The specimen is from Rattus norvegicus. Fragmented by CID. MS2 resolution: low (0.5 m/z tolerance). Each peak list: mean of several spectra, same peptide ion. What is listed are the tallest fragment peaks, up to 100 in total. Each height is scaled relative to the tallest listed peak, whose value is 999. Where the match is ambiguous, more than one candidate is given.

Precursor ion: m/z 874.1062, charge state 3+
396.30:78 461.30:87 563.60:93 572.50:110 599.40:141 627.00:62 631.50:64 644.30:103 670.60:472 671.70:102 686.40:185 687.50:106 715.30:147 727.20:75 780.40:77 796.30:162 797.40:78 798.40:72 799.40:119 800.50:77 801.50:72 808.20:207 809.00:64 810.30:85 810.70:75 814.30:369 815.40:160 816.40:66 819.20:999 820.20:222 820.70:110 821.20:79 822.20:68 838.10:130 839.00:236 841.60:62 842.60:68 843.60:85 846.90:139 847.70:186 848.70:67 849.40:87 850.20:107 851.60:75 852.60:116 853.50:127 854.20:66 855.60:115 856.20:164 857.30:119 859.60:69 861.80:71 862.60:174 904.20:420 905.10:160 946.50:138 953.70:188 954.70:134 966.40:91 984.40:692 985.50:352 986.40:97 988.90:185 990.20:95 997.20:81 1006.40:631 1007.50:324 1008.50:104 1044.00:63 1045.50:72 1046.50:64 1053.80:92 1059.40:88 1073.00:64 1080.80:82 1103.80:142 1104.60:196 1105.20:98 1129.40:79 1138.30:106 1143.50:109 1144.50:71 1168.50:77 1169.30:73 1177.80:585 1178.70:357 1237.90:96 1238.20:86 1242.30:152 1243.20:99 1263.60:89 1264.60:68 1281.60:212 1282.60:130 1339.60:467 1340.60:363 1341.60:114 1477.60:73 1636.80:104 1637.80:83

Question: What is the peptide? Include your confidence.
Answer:
#1 HEFTEAVGLPSIPVHPIGYDDAQK 0.99

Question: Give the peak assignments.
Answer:
- 461.30: y4
- 644.30: b5
- 670.60: y12^2
- 715.30: b6
- 796.30: y7
- 797.40: y7 13C
- 808.20: b15^2
- 814.30: b7
- 815.40: b7 13C
- 819.20: y15^2
- 904.20: y17^2
- 953.70: y18^2
- 966.40: b9-H2O
- 984.40: b9
- 985.50: b9 13C
- 988.90: y19^2
- 1006.40: y9
- 1007.50: y9 13C
- 1053.80: y20^2
- 1080.80: b20^2
- 1138.30: b21^2
- 1143.50: y10
- 1144.50: y10 13C
- 1168.50: b11
- 1177.80: y22^2
- 1242.30: y23^2
- 1263.60: b12-H2O
- 1264.60: b12-H2O 13C
- 1281.60: b12
- 1282.60: b12 13C
- 1339.60: y12
- 1340.60: y12 13C
- 1477.60: b14
- 1636.80: y15
- 1637.80: y15 13C

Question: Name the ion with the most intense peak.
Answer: At m/z 819.20 the ion is y15^2, which denotes the last 15 residues (PSIPVHPIGYDDAQK), charge 2+.

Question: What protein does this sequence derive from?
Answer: Glutamate carboxypeptidase 2 (Folh1, P70627), residues 283 to 306.

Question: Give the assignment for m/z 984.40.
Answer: m/z: 984.40 | Ion: b9 | Description: the first 9 residues (HEFTEAVGL), charge 1+

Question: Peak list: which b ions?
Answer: b5, b6, b7, b9, b11, b12, b14, b15, b20 and b21.